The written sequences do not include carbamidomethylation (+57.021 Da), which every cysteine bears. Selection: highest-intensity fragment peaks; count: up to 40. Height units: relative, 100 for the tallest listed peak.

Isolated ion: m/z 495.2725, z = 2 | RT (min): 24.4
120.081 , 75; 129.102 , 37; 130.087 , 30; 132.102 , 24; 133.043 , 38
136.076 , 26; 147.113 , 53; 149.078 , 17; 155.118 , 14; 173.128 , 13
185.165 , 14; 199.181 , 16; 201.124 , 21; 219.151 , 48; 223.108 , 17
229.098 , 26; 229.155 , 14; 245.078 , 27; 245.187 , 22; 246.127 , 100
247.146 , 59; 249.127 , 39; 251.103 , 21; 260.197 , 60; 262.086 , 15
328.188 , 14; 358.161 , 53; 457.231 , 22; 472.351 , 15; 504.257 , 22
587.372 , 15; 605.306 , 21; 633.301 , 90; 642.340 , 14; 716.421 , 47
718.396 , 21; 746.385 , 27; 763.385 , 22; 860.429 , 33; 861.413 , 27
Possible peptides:
1. CLDELVLK 0.99
Formula: C43H76N10O14S
Calculated mass: 988.5263 Da
Bond coverage: 4 of 7
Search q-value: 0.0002
Neutral mass: 988.530 Da
Order taken from the database: C1-L2, D3-E4, L5-V6
Fragment assignments:
120.081 , 75 ?; 129.102 , 37 y1-H2O; 130.087 , 30 y1-NH3; 132.102 , 24 ?; 133.043 , 38 a1
136.076 , 26 ?; 147.113 , 53 y1; 149.078 , 17 ?; 155.118 , 14 ?; 173.128 , 13 ?
185.165 , 14 ?; 199.181 , 16 ?; 201.124 , 21 ?; 219.151 , 48 ?; 223.108 , 17 ?
229.098 , 26 ?; 229.155 , 14 ?; 245.078 , 27 ?; 245.187 , 22 ?; 246.127 , 100 a2
247.146 , 59 ?; 249.127 , 39 ?; 251.103 , 21 ?; 260.197 , 60 y2; 262.086 , 15 ?
328.188 , 14 ?; 358.161 , 53 internal LDE; 457.231 , 22 internal DELV; 472.351 , 15 y4; 504.257 , 22 ?
587.372 , 15 ?; 605.306 , 21 ?; 633.301 , 90 ?; 642.340 , 14 ?; 716.421 , 47 y6
718.396 , 21 ?; 746.385 , 27 ?; 763.385 , 22 ?; 860.429 , 33 ?; 861.413 , 27 ?

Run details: The specimen is from Arabidopsis thaliana. Recorded for this sample: strain: T87 cell line; material: cultured cells; genotype: stably expressing 3xFLAG-10xHis-NRPE1 and GFP; extract: anti-FLAG affinity purified Pol V complex; medium: JPL3 medium. The digesting enzyme was trypsin. Instrument: Q Exactive (fragmentation by HCD).